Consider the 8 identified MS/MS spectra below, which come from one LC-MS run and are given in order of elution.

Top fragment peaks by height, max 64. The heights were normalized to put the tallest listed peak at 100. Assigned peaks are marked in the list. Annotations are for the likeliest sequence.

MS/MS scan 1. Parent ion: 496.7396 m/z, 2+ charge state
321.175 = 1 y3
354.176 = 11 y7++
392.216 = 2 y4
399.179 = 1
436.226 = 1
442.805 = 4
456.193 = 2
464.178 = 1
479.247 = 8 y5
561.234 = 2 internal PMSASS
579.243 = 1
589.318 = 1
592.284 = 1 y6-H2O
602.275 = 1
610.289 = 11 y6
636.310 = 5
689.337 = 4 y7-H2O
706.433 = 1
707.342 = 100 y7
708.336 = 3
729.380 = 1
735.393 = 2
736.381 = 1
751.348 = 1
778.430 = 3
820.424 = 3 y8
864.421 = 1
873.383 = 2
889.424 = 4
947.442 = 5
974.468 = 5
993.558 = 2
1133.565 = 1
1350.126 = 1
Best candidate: GDIPMSASSK, confident
Modifications: none
Molecular formula: C40H69N11O16S

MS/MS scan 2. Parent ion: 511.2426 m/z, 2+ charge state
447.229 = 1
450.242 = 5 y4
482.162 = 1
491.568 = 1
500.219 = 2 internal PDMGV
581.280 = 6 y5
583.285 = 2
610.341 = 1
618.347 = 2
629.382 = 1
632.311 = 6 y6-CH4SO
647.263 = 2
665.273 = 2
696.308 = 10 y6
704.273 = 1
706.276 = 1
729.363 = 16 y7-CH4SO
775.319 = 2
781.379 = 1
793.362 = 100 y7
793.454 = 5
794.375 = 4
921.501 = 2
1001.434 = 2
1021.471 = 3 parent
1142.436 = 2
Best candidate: EVPDMGVM(ox)K, fairly confident
Modifications: oxidation on M8
Molecular formula: C42H72N10O15S2
Species: Phytophthora nicotianae

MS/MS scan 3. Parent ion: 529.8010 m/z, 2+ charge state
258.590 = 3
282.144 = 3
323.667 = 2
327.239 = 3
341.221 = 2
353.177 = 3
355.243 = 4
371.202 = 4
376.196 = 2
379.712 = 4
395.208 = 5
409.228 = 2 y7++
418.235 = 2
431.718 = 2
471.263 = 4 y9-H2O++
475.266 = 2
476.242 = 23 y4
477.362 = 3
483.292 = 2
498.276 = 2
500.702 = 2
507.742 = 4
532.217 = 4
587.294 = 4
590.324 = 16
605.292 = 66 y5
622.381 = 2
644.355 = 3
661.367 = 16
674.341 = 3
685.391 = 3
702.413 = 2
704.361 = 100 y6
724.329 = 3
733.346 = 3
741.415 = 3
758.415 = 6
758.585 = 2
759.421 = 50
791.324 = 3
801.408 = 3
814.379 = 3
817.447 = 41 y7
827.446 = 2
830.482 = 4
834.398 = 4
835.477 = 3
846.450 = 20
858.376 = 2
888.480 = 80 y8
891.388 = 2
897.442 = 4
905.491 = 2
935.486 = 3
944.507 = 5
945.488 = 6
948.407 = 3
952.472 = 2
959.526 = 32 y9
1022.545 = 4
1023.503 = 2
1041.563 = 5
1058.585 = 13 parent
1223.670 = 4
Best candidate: VAALVETEAR, confident
Modifications: none
Molecular formula: C45H79N13O16

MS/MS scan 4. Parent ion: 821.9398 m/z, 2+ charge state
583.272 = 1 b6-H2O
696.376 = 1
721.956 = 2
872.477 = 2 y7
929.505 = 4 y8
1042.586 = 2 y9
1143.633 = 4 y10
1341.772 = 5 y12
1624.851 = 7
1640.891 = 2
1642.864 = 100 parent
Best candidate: EGDVVTIGQC(cam)RPLAK, fairly confident
Modifications: carbamidomethylation on C10
Molecular formula: C69H119N21O23S
Species: Phytophthora nicotianae

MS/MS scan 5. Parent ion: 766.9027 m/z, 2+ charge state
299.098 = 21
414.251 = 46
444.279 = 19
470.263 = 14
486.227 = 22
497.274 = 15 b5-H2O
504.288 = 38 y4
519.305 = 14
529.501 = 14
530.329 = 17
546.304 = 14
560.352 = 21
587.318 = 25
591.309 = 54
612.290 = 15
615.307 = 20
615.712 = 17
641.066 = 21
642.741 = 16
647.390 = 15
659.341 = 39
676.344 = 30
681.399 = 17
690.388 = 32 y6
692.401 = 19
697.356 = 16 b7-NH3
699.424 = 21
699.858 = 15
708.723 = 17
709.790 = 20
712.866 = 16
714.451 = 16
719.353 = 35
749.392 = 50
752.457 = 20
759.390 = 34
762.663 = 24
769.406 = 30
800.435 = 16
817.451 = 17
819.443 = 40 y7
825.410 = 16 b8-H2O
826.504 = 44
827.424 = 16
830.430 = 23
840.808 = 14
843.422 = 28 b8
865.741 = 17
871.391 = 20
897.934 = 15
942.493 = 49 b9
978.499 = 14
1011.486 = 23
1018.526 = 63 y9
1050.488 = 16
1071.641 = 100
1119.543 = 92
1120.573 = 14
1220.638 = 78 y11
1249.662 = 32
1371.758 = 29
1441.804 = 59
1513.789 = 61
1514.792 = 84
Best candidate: VNVTTAQEVSPLM(ox)K, fairly confident
Modifications: oxidation on M13
Molecular formula: C65H113N17O23S

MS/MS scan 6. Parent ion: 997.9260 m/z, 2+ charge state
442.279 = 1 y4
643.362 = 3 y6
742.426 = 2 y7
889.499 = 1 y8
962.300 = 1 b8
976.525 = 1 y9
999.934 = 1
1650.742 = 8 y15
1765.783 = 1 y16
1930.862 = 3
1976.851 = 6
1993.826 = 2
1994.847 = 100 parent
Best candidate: NDDPDM(ox)EEGSFVNSPAVR, fairly confident
Modifications: oxidation on M6
Molecular formula: C81H123N23O34S
Species: Phytophthora nicotianae

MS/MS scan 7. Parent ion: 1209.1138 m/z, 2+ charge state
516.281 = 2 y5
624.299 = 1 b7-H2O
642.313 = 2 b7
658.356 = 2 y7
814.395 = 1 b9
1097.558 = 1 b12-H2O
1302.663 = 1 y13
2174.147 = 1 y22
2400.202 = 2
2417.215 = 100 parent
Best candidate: GDAPTTVTATTVVEETSVAASPQGK, fairly confident
Modifications: none
Molecular formula: C101H169N27O41
Species: Phytophthora nicotianae

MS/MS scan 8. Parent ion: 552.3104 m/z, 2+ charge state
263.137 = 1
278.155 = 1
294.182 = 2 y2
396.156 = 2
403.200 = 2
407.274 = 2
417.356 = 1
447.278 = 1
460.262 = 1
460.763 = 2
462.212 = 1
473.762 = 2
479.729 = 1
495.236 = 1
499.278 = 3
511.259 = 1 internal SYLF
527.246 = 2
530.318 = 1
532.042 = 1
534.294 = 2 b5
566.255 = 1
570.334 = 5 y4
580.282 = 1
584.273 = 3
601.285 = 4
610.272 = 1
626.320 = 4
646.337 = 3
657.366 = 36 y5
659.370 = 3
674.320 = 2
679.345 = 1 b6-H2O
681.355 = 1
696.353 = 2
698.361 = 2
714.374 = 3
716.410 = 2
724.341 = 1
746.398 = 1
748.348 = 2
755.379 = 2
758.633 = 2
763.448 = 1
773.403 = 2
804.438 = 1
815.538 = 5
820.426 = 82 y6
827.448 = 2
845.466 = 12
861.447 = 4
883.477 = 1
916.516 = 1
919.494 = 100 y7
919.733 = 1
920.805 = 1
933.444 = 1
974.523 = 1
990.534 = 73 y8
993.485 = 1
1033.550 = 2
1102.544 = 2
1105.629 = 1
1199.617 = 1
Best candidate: IAVYSYLFK, confident
Modifications: none
Molecular formula: C56H82N10O13
Species: Phytophthora nicotianae

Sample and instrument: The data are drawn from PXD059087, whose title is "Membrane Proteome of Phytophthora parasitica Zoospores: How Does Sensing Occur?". Taxonomy: Phytophthora nicotianae. Experimental condition: material: zoospore flagella membrane fraction; time: zoospore stage; medium: V8 liquid medium, then 2% water agar for 7 days, zoospores released in water; extract: membrane-enriched (Mem-PER), SDS-PAGE gel band in-gel tryptic digest. Peptides were generated by digestion with trypsin. MS/MS acquired on timsTOF Pro.